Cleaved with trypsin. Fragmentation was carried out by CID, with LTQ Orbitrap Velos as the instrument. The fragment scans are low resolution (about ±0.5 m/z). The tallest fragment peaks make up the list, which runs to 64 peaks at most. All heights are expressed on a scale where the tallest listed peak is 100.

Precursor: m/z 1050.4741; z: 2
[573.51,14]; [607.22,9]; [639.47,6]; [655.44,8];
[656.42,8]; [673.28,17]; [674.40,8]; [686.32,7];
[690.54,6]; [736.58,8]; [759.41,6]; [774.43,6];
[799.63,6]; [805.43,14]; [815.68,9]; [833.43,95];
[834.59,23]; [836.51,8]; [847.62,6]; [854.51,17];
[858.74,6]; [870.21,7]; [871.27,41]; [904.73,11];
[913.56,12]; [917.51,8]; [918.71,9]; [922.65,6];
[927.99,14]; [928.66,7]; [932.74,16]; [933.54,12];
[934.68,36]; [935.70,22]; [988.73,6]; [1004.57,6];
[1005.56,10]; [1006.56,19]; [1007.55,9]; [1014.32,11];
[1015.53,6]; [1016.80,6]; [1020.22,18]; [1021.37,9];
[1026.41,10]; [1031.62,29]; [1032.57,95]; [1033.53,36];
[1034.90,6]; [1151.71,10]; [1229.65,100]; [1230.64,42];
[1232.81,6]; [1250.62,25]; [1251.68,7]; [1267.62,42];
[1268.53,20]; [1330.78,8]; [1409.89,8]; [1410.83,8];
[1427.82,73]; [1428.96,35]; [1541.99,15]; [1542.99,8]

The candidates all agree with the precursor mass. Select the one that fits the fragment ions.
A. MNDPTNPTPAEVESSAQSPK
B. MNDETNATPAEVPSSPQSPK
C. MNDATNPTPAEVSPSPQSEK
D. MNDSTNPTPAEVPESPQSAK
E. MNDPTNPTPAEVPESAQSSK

Answer: E
Matched fragment ions of the b and y series: 11 for A, 3 for B, 3 for C, 2 for D and 13 for E.

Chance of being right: 99%
Interpreted peaks:
y6: 607.22
y7: 736.58
y8: 833.43
y12: 1229.65
y13: 1330.78
y14: 1427.82
y18²⁺: 927.99
b6: 673.28
b8: 871.27
b12: 1267.62
b6-H2O: 655.44
b6-NH3: 656.42
b8-NH3: 854.51
b12-NH3: 1250.62
b6+i: 674.40
y8+i: 834.59
y12+i: 1230.64
b12-NH3+i: 1251.68
b12+i: 1268.53
y14+i: 1428.96